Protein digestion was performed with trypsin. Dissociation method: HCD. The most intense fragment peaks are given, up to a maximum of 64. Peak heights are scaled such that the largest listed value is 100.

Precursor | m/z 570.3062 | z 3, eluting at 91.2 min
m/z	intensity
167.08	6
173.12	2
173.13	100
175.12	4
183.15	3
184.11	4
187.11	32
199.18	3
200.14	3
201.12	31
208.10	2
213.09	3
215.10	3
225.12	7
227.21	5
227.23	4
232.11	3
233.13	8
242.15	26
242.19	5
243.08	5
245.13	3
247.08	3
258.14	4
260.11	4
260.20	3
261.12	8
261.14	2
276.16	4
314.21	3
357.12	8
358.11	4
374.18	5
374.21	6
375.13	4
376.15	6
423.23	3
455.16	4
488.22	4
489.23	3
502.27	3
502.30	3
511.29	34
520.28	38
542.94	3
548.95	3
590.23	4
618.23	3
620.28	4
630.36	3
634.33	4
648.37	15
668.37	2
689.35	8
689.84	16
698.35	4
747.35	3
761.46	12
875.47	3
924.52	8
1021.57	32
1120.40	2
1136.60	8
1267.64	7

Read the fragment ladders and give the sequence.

Neutral mass 1707.897 Da (precursor m/z 570.3062, 3+).

Stepping through the y ions from the C-terminus, beginning from water plus a proton (19.018):
y2 276.16: +257.14 = maybe E + K, or R + T; order not shown
y3 423.23: +147.07 = F
y4 520.28: +97.05 = P
y5 648.37: +128.09 = K
y6 761.46: +113.09 = L/I
y7 924.52: +163.06 = Y
y8 1021.57: +97.05 = P
y9 1136.60: +115.03 = D
y10 1267.64: +131.04 = M
Subtract the last y ion from the whole peptide (MH+): 441.26 = a gap, not read here

b-ion ladder, read starting at the N-terminus, from a single proton (1.007):
b2 201.12: +200.11 = maybe L/I + S, or T + V; order not shown
b3 314.21: +113.09 = L/I

Between the cleavages of b 314.21 and y 1267.64, by the precursor mass: 128.06 = Q

So far the sequence reads <gap 200.11>LQMDPYLKPF<gap 257.14>, with masses in place of the unread parts. Any L could be I.

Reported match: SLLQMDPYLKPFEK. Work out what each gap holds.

- SL: calculated 200.116, observed 200.11
- EK: calculated 257.138, observed 257.14
Calculated mass 1707.891 Da; observed 1707.897 Da.

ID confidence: 99%
Annotated peaks: 276.16 -> y2, 423.23 -> y3, 520.28 -> y4, 648.37 -> y5, 761.46 -> y6, 924.52 -> y7, 1021.57 -> y8, 511.29 -> y8++, 1136.60 -> y9, 1267.64 -> y10, 634.33 -> y10++, 698.35 -> y11++, 201.12 -> b2, 314.21 -> b3, 258.14 -> y2-H2O, 502.27 -> y4-H2O, 630.36 -> y5-H2O, 689.35 -> y11-H2O++, 689.84 -> y11-NH3++, 173.13 -> a2, 213.09 -> internal-DP, 232.11 -> internal-QM-CO, 233.13 -> internal-PY-CO, 242.15 -> internal-LQ, 242.19 -> internal-LK, 245.13 -> internal-PF, 247.08 -> internal-MD, 260.11 -> internal-QM, 261.12 -> internal-PY, 374.21 -> internal-PYL, 375.13 -> internal-QMD, 376.15 -> internal-DPY, 488.22 -> internal-LQMD, 489.23 -> internal-DPYL, 502.30 -> internal-PYLK